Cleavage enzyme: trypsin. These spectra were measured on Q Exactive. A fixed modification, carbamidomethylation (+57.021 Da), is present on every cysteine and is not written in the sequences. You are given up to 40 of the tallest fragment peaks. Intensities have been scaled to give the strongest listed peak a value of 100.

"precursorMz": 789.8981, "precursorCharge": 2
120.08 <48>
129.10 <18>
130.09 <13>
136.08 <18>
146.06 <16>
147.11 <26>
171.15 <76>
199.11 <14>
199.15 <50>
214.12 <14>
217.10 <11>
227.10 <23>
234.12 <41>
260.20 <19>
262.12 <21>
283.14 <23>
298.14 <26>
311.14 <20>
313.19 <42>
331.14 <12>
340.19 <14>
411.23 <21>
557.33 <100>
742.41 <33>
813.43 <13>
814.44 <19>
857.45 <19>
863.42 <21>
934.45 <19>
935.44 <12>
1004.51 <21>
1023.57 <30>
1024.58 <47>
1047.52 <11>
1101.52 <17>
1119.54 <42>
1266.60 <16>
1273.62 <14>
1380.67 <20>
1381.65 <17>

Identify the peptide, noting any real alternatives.
VVNFS(+27.99)FDGQPAELK
Conf.: fairly high

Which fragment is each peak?
immonium F 120.08; y1-H2O 129.10; y1-NH3 130.09; y1 147.11; a2 171.15; b2 199.15; int(VN) 214.12; int(NF-CO) 234.12; y2 260.20; int(NF) 262.12; int(PAE) 298.14; b3 313.19; int(PAEL) 411.23; y5 557.33; y7 742.41; y8 857.45; y9 1004.51; b10-H2O 1101.52; y10 1119.54; y11 1266.60; y12 1380.67

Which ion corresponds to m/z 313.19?
m/z 313.19 is b3: the first 3 residues (VVN), charge 1+.

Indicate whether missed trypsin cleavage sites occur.
No.

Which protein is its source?
Aconitate hydratase 3, mitochondrial (ACO3, Q9SIB9), residues 508 to 521.

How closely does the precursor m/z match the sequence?
The computed m/z is 789.8936; the error is therefore +5.7 ppm.